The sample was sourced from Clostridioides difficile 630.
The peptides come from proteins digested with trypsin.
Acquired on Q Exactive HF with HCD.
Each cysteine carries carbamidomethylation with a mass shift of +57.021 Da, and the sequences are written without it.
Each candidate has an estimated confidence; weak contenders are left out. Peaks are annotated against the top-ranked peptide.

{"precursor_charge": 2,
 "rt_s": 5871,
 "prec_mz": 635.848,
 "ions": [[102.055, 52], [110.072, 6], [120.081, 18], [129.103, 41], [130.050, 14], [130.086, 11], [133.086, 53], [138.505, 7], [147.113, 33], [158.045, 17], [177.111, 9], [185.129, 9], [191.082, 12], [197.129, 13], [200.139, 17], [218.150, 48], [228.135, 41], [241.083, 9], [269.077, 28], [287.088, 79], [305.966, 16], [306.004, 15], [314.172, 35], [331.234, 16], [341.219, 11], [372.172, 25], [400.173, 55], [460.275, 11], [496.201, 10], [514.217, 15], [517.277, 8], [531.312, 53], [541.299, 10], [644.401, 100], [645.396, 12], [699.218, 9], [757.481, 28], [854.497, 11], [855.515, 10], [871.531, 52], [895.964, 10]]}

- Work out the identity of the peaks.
  y1: 147.113
y2: 218.150
y3: 331.234
y4: 460.275
y5: 531.312
y6: 644.401
y7: 757.481
y8: 871.531
b1: 158.045
b2: 287.088
b3: 400.173
b4: 514.217
y1-H2O: 129.103
y1-NH3: 130.086
y2-H2O: 200.139
y8-NH3: 854.497
b2-H2O: 269.077
b4-H2O: 496.201
a1: 130.050
a3: 372.172
internal-LA: 185.129
internal-LN: 228.135
internal-LAE: 314.172
internal-LNI: 341.219
Imm-E: 102.055

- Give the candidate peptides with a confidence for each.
  (fo)-EELNILAEIAK
P(correct): 90%

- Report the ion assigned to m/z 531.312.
  m/z 531.312 is labelled y5, which refers to the last 5 residues (AEIAK), charge 1+.

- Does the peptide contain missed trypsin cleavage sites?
  There are none.

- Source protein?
  Aminotransferase (aspB, Q18BK6), residues 182 to 192.